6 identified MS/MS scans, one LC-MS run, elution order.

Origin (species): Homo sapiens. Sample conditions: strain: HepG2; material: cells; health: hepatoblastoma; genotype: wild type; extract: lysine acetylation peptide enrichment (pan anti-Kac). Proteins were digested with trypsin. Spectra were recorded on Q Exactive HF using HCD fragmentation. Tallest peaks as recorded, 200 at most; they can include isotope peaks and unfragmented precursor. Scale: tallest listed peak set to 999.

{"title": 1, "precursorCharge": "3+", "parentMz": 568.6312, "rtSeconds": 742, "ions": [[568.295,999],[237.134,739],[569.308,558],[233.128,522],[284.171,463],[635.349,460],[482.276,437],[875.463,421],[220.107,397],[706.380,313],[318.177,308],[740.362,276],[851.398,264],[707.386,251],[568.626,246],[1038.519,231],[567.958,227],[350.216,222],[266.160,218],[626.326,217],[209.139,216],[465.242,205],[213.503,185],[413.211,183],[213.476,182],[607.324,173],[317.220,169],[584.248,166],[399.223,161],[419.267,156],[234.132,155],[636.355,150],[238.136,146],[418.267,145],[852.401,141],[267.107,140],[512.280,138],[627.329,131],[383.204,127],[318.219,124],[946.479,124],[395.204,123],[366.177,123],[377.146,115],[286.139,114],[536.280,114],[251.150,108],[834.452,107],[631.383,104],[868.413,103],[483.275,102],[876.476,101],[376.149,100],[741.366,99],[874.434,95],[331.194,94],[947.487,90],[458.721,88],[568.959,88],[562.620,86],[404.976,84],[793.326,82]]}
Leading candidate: VHLDK[+42.0106]AQQNNVEHK as its M+2 isotope
Estimated confidence: 99%
Share of listed intensity explained: 63%
Explained peaks:
209.139: a2
233.128: b4 2+
237.134: b2
238.136: b2 13C
251.150: HL internal
266.160: y2-H2O
267.107: EH internal
284.171: y2
286.139: DK[+42.0106] internal
318.177: b5 2+
350.216: b3
366.177: HLD internal
395.204: y3-H2O
399.223: LDK[+42.0106] internal
413.211: y3
465.242: b4
512.280: y4
536.280: HLDK[+42.0106] internal
567.958: precursor 3+
568.295: precursor 3+ 13C
568.626: precursor 3+ 13C2
568.959: precursor 3+ 13C3
626.326: y5
627.329: y5 13C
635.349: b5
636.355: b5 13C
706.380: b6
707.386: b6 13C
740.362: y6
741.366: y6 13C
834.452: b7
851.398: y7-NH3
852.401: y7-NH3 13C
868.413: y7

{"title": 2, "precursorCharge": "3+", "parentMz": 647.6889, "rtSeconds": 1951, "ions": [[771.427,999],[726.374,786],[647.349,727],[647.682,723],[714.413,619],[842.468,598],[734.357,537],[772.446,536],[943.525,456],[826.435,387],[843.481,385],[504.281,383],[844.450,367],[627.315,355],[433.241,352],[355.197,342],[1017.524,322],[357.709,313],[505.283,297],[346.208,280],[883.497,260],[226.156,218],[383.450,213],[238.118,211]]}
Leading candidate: KPESNAVTK[+42.0106]TAGPIASAQK as its M+1 isotope
Estimated confidence: 99%
Share of listed intensity explained: 70%
Explained peaks:
226.156: b2
346.208: y3
355.197: b3
357.709: y7 2+
433.241: y4
504.281: y5
505.283: y5 13C
627.315: b6
647.349: precursor 3+
647.682: precursor 3+ 13C
714.413: y7
726.374: b7
771.427: y8
842.468: y9
943.525: y10

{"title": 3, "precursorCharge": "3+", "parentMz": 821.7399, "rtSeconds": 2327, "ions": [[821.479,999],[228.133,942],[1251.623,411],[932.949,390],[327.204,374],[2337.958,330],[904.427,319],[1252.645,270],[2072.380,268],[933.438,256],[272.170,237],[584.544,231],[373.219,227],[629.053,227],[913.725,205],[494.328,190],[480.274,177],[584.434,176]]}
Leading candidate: GK[+42.0106]VEAAGPGGESEPTGSGGTLAHTPR as its M+1 isotope
Estimated confidence: 90%
Share of listed intensity explained: 47%
Explained peaks:
228.133: b2
272.170: y2
327.204: b3
373.219: y3
904.427: y19 2+
932.949: y20 2+
1251.623: y13

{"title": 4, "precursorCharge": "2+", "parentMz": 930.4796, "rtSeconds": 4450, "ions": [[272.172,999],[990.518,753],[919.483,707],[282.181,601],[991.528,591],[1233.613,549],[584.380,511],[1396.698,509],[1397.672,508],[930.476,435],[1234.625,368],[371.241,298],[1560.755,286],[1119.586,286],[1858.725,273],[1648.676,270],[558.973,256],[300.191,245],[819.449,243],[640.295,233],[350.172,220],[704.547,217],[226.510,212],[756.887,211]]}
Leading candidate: ISVYYNEATGGK[+42.0106]YVPR as its M+1 isotope
Estimated confidence: 90%
Share of listed intensity explained: 63%
Explained peaks:
272.172: y2
282.181: b3-H2O
300.191: b3
350.172: SVY internal
371.241: y3
919.483: y8
990.518: y9
991.528: y9 13C
1119.586: y10
1233.613: y11
1234.625: y11 13C
1396.698: y12

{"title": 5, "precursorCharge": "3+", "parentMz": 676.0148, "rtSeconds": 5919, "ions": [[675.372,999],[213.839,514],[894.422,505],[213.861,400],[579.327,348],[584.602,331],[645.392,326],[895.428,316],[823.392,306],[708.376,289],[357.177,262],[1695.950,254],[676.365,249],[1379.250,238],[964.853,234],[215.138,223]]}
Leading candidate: TIAQDYGVLK[+42.0106]ADEGISFR as its M+1 isotope
Estimated confidence: 90%
Share of listed intensity explained: 39%
Explained peaks:
215.138: b2
357.177: K[+42.0106]AD internal
579.327: y5
708.376: y6
823.392: y7
894.422: y8
895.428: y8 13C

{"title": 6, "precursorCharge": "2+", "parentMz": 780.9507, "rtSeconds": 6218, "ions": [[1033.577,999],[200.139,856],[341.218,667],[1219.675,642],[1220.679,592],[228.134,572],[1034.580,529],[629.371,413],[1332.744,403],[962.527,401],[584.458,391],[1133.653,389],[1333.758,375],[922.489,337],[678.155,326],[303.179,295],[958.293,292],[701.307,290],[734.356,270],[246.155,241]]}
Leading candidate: NLLSVAYK[+42.0106]NVIGAR as its M+1 isotope
Estimated confidence: 99%
Share of listed intensity explained: 63%
Explained peaks:
200.139: a2
228.134: b2
246.155: y2
303.179: y3
341.218: b3
629.371: y6
1033.577: y9
1034.580: y9 13C
1219.675: y11
1220.679: y11 13C